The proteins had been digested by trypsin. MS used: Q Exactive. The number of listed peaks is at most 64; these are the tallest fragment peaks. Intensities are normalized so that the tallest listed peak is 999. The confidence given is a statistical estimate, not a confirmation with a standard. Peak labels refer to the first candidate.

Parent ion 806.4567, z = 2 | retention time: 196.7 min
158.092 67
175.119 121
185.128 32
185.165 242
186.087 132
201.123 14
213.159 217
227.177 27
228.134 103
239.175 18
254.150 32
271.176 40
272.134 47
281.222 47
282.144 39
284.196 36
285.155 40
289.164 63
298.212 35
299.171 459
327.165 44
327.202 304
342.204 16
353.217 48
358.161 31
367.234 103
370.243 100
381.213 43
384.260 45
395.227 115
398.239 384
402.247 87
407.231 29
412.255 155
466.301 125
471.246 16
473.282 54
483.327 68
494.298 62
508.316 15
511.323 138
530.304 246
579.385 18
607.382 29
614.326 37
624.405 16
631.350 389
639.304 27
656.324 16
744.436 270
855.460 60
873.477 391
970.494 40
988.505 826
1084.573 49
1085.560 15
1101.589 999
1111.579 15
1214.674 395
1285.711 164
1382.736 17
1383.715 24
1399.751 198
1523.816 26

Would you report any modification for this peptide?
No.

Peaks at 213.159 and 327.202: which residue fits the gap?
Between the peaks lies a gap of 114.043, matching asparagine (N), for which the residue mass is 114.043.

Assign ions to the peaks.
y1 at 175.119, y2 at 289.164, y3 at 402.247, y4 at 473.282, y5 at 530.304, y6 at 631.350, y7 at 744.436, y8 at 873.477, y9 at 988.505, y10 at 1101.589, y11 at 1214.674, y12 at 1285.711, y13 at 1399.751, b2 at 213.159, b3 at 327.202, b4 at 398.239, b5 at 511.323, b6 at 624.405, y1-17 at 158.092, y2-17 at 272.134, y6-17 at 614.326, y8-18 at 855.460, y9-18 at 970.494, y13-17 at 1382.736, b4-17 at 381.213, b5-17 at 494.298, b6-17 at 607.382, a2 at 185.165, a4 at 370.243, a5 at 483.327, int AL at 185.128, int NA at 186.087, int LL at 227.177, int LN at 228.134, int ALL at 298.212, int LNA at 299.171, int LLD at 342.204, int LDE at 358.161, int LNAL at 412.255, int LLDE at 471.246

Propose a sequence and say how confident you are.
  VLNALLDEITGALNR, probability 99%

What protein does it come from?
DNA-binding protein HU-alpha (hupA, Q9HTL0), residues 24 to 38.

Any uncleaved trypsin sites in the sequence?
There are none.

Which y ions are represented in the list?
y1, y2, y3, y4, y5, y6, y7, y8, y9, y10, y11, y12 and y13.